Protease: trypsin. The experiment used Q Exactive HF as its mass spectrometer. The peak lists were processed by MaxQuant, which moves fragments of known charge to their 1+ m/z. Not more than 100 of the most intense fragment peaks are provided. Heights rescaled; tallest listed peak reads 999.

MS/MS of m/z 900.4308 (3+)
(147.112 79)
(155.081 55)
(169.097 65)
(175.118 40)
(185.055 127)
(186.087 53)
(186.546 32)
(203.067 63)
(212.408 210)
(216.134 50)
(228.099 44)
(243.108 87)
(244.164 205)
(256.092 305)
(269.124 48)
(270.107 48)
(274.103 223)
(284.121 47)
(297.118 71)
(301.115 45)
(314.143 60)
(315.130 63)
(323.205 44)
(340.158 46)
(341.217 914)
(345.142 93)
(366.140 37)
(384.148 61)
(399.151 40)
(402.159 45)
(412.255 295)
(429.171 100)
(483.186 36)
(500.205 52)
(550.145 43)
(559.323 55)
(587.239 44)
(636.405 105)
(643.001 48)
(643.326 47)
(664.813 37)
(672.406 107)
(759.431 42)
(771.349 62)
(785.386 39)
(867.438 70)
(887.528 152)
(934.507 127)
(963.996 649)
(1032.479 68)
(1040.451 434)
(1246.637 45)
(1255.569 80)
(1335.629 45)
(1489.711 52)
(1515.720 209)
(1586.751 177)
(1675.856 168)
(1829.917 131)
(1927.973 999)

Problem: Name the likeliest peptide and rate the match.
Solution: DSAAGGQADPPGPPLLSKPGDEDDAPPK
Assignment confidence: 0.99

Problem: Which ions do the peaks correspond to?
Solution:
* 147.112 = y(1)
* 155.081 = int(PG)
* 169.097 = int(AP)
* 185.055 = b(2)-H2O
* 186.087 = int(GQ)
* 203.067 = b(2)
* 216.134 = int(SK)
* 243.108 = int(GGQ)
* 244.164 = y(2)
* 256.092 = b(3)-H2O
* 270.107 = int(PGD)
* 274.103 = b(3)
* 284.121 = int(ADP)
* 314.143 = int(AGGQ)
* 315.130 = int(QAD)
* 323.205 = y(3)-H2O
* 341.217 = y(3)
* 345.142 = b(4)
* 384.148 = b(5)-H2O
* 399.151 = int(PGDE)
* 402.159 = b(5)
* 412.255 = y(4)
* 559.323 = int(PPGPPL)
* 587.239 = b(7)
* 636.405 = int(PPLLSK)
* 771.349 = y(7)
* 963.996 = y(19)^2
* 1040.451 = y(10)
* 1255.569 = y(12)
* 1675.856 = y(16)
* 1829.917 = y(18)

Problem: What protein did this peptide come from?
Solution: AT-rich interactive domain-containing protein 1B (ARID1B, Q8NFD5), residues 247 to 274.

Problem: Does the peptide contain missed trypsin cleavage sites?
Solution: None.

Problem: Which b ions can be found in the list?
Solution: b2, b3, b4, b5 and b7.